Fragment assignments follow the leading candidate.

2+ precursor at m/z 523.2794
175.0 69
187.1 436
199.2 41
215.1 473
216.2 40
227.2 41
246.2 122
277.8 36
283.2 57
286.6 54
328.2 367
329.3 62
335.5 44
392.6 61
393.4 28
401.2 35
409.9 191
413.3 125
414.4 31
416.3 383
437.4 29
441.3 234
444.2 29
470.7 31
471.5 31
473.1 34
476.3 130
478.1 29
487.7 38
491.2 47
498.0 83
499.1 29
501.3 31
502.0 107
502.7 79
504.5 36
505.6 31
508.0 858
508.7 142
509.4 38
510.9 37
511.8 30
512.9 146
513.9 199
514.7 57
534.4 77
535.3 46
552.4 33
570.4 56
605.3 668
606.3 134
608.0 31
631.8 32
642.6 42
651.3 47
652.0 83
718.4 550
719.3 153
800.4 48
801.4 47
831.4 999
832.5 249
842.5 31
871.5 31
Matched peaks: [(175.0, "y1 +R"), (246.2, "y2 +A"), (476.3, "y4 +DD"), (605.3, "y5 +E"), (718.4, "y6 +I"), (831.4, "y7 +L"), (416.3, "y7^2"), (215.1, "b2 +TL"), (328.2, "b3 +L"), (441.3, "b4 +I"), (570.4, "b5 +E"), (800.4, "b7 +DD"), (871.5, "b8 +A"), (552.4, "b5-H2O"), (187.1, "a2"), (413.3, "a4"), (606.3, "y5+i"), (719.3, "y6+i"), (832.5, "y7+i")]
Assignment: TLLIEDDAR
Posterior probability: 0.99
PTMs: none; Molecular formula: C44H76N12O17; Calculated mass: 1044.5451 Da; Precursor mass error: -0.9 ppm; Intensity explained: 61%; Protein: TRUD domain-containing protein (Tb11.02.3800, Q385G9); Precursor neutral mass: 1044.544 Da

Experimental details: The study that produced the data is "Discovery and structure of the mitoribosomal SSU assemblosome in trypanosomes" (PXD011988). The sample is from Trypanosoma brucei brucei TREU927. Experimental condition: strain: TREU927; material: affinity-purified mitoribosomal small subunit assembly intermediate. Proteolytic enzyme: trypsin. The spectra were recorded on LTQ Orbitrap Elite. MS2 resolution: low (0.5 m/z tolerance).